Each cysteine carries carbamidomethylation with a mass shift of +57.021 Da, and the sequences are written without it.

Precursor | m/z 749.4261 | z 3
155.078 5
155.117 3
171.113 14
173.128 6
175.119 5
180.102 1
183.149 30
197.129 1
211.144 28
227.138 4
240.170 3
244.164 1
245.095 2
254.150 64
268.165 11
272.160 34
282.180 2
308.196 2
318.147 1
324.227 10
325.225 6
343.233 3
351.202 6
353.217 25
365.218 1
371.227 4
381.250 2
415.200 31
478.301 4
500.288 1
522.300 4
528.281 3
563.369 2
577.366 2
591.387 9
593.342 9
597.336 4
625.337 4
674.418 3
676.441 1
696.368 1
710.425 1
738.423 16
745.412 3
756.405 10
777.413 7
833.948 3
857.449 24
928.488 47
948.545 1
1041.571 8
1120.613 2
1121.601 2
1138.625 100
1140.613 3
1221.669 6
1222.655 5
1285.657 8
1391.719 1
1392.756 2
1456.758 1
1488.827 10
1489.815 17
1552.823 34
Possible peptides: {"GITVPILPGIM[+15.9949]PIATYASFLR": 0.99}
Formula: C106H172N24O27S
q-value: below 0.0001
Species: Sordaria macrospora
Stretches of unproven order: G1-I2, P5-L7, P8-I10, S18-L20
Ions assigned:
b2	171.113
y1	175.119
int PI-CO	183.149
int VP	197.129
int PI	211.144
a3	244.164
int M[+15.9949]P	245.095
b3-H2O	254.150
int LPG	268.165
b3	272.160
int PIA	282.180
int GIM[+15.9949]	318.147
int PIL	324.227
a4	343.233
b4-H2O	353.217
b4	371.227
int ILPG	381.250
int PGIM[+15.9949]	415.200
int PILPG	478.301
y4	522.300
int PILPGI	591.387
y5	593.342
int PGIM[+15.9949]PI	625.337
b7-H2O	676.441
y6	756.405
y7	857.449
y8	928.488
y9	1041.571
y10-H2O	1120.613
y10-NH3	1121.601
y10	1138.625
y11-CH4SO	1221.669
y11	1285.657
y14-CH4SO	1488.827
y14	1552.823

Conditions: Organism(s): Sordaria macrospora. Conditions of this sample: strain: R19027 (wild type); genotype: wild type; genome: PRJNA391581; material: mycelium; time: 7 days; medium: BMM liquid medium; method: trypsin digestion, pH 8. The digesting enzyme was trypsin.